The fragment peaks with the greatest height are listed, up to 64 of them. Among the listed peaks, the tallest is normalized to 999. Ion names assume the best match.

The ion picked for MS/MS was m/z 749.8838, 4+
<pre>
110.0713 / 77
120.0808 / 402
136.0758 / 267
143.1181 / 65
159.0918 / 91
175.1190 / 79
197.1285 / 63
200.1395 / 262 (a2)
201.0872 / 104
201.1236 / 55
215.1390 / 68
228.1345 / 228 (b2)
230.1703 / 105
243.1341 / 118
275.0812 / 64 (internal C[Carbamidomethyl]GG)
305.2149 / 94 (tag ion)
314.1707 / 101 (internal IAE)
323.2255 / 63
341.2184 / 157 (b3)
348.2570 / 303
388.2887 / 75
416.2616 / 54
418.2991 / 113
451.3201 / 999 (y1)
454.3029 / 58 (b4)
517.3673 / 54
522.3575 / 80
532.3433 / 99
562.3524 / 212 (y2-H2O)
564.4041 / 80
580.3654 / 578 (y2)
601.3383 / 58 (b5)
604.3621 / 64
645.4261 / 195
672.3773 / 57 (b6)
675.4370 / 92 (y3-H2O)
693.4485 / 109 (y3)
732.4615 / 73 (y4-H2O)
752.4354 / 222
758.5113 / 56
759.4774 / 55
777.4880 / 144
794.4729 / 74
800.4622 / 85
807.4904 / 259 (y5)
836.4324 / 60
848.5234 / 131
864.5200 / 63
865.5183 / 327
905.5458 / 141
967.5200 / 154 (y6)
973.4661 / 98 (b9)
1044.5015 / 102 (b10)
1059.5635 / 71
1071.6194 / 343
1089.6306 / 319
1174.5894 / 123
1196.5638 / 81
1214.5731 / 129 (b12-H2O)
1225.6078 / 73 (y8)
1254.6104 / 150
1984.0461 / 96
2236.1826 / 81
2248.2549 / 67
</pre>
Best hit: NILIM[Oxidation]AGDEASTIAEIIEEC[Carbamidomethyl]GGLEK[TMTpro]
Chance of being right: 99%
Mods: oxidation on M5, carbamidomethylation on C20 and a TMTpro tag on K25 | Calculated monoisotopic mass: 2995.5054 Da | Backbone bonds with an ion: 13 of 24 | Neutral mass: 2995.506 Da

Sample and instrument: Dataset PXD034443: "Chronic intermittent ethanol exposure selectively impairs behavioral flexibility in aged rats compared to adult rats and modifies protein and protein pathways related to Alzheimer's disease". Sample from Rattus norvegicus. Recorded for this sample: material: hippocampus; time: young adult (8 weeks old at start); tmt mix: ethanol gavage and water gavage rats; fraction: 13. enzyme=trypsin. Instrument | Q Exactive HF.